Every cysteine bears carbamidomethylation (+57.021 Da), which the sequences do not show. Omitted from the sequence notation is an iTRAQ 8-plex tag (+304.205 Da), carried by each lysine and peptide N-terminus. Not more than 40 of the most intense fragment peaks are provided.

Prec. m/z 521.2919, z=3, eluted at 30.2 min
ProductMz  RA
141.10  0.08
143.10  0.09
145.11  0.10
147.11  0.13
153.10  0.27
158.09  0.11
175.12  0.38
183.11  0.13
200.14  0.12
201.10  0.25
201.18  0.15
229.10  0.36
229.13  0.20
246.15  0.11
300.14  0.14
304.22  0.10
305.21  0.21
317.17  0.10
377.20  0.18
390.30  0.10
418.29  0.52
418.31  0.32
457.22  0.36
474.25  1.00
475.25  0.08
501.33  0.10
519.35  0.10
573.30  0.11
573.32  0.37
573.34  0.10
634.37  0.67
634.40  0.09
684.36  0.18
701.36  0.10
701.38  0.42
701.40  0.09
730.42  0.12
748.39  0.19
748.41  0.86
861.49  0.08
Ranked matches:
- LTDNIQVPMAR 99%
Calculated mass: 1560.8601 Da
Precursor error: -4.0 ppm
Cleavages seen: 10 of 10
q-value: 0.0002
Protein match: AP-3 complex subunit beta (AP3B2, A0ABI8A451)
Precursor neutral mass: 1560.854 Da
Residues the ladder does not order: none
Marked peaks: y1-NH3 (158.09), y1 (175.12), PM-CO internal (201.10), PM internal (229.10), y2-NH3 (229.13), y2 (246.15), whole tag (305.21), y3 (377.20), a1 (390.30), b1 (418.29), y4-NH3 (457.22), y4 (474.25), b2-H2O (501.33), b2 (519.35), y5 (573.32), b3 (634.37), y6-NH3 (684.36), y6 (701.38), b4-H2O (730.42), b4 (748.41), b5 (861.49)

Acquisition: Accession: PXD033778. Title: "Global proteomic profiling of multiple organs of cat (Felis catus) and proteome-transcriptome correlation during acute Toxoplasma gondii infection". The specimen is from Felis catus. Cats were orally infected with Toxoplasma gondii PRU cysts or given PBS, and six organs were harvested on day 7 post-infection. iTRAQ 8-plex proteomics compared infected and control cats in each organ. Experimental condition: time: 7 days post-infection. Proteolytic enzyme: trypsin. The peptides were measured on TripleTOF 5600.